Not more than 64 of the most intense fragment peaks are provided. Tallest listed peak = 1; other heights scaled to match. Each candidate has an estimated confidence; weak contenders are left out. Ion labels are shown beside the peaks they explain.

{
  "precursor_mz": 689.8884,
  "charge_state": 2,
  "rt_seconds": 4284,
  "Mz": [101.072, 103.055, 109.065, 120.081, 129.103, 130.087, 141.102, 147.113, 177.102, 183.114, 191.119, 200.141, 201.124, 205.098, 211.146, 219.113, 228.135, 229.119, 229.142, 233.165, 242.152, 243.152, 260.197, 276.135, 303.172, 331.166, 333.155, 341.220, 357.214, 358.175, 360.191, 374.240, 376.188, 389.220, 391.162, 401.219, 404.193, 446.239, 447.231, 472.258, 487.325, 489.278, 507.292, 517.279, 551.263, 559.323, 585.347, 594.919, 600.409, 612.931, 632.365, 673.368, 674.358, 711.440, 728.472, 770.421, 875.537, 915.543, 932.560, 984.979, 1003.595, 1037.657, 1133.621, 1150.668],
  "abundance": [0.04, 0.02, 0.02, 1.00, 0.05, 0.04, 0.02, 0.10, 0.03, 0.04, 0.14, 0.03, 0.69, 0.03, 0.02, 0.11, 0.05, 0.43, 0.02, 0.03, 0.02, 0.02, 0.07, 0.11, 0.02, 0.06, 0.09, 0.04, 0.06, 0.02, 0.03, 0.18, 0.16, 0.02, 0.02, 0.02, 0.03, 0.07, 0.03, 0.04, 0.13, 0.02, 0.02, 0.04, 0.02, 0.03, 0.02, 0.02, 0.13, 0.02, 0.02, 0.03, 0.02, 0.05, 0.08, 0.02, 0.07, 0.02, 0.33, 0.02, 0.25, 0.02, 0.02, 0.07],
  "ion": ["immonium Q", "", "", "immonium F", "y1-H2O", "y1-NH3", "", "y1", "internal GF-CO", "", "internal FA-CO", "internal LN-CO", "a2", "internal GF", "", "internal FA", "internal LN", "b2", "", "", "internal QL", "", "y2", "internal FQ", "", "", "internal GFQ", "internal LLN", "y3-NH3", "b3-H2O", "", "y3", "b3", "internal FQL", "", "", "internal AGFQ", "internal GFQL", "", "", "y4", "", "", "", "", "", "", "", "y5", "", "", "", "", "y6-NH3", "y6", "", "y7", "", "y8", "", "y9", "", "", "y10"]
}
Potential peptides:
  DLFAGFQLLNLK 99%
Formula: C66H103N15O17
Intensity explained: 86%
Backbone bonds with an ion: 10 of 11
From protein: Translin (FUG_LOCUS34944, A0A2H3FFC1)
Residues: 193-204
Organism: Gibberella zeae

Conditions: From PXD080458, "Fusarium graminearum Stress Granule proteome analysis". The sample was sourced from Fusarium graminearum. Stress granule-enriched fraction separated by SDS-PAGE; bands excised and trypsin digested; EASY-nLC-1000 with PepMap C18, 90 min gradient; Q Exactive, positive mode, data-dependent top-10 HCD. Protein digestion was performed with trypsin. The mass spectrometer was Q Exactive.